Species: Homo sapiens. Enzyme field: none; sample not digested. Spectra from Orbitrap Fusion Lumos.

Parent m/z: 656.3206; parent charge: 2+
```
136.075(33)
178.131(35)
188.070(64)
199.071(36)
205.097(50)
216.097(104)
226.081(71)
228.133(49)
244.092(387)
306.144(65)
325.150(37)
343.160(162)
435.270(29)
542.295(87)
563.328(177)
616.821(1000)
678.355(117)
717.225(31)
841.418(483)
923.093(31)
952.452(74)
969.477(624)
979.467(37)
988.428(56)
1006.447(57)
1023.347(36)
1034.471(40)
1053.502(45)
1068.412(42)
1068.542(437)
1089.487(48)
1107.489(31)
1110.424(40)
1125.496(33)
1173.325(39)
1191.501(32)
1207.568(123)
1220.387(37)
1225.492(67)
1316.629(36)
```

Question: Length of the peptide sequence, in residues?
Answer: 10 residues long.

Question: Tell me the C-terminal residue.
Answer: Phenylalanine, i.e. F.

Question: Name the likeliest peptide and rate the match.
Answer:
1. NEVQYDQRLF, probability 99%

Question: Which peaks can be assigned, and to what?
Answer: 136.075 is imm Y, 216.097 is a2, 226.081 is b2-H2O, 228.133 is internal VQ, 244.092 is b2, 325.150 is b3-H2O, 343.160 is b3, 435.270 is y3, 563.328 is y4, 678.355 is y5, 841.418 is y6, 952.452 is y7-NH3, 969.477 is y7, 1068.542 is y8